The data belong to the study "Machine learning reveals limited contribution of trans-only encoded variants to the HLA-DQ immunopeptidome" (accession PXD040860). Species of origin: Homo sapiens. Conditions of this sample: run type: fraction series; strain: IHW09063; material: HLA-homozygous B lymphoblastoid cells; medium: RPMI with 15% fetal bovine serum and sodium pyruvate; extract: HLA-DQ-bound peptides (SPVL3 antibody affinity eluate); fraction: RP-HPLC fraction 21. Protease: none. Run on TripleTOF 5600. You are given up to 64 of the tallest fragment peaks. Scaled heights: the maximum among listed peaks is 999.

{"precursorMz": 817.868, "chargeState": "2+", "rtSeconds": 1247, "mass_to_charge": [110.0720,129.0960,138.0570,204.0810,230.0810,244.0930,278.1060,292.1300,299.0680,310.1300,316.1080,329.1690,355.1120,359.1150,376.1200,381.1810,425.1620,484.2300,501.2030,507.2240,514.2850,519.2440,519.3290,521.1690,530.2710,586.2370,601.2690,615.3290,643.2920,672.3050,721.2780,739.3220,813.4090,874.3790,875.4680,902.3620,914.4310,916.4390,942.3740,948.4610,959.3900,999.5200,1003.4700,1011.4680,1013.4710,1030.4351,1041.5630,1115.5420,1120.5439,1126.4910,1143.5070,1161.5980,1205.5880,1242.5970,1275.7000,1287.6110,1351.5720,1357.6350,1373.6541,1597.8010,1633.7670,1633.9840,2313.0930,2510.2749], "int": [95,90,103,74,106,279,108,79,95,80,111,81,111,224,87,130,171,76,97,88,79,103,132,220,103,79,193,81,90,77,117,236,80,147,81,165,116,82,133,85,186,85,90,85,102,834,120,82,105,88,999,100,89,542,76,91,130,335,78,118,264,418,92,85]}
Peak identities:
m/z 1143.5070: b11+
m/z 1030.4351: b10+
m/z 1242.5970: b12+
m/z 1357.6350: b13+
m/z 244.0930: DQ internal
m/z 739.3220: b7+
m/z 359.1150: b3+
m/z 959.3900: b9+
m/z 902.3620: b8+
m/z 874.3790: a8+
m/z 942.3740: b9-NH3+
m/z 721.2780: b7-H2O+
m/z 278.1060: y2+
m/z 230.0810: b2+
m/z 501.2030: b5+
m/z 110.0720: imm(H)
m/z 1205.5880: y11+
m/z 507.2240: b10-NH3++
m/z 1126.4910: b11-NH3+
m/z 376.1200: y3-NH3+
m/z 1115.5420: a11+
m/z 292.1300: YGA internal
Possible identities:
* NDEAATHYGAIVDQM, probability 0.99
Theoretical neutral mass: 1633.7042 Da
Intensity explained: 52%
Bond coverage: 11 of 14
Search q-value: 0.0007
Protein: Lysosomal alpha-mannosidase (MAN2B1, O00754)
Position in protein: 158-172
Organism: Homo sapiens
Measured neutral mass: 1633.721 Da
Order not fixed by the main ion series: N1-D2, T6-H7, Q14-M15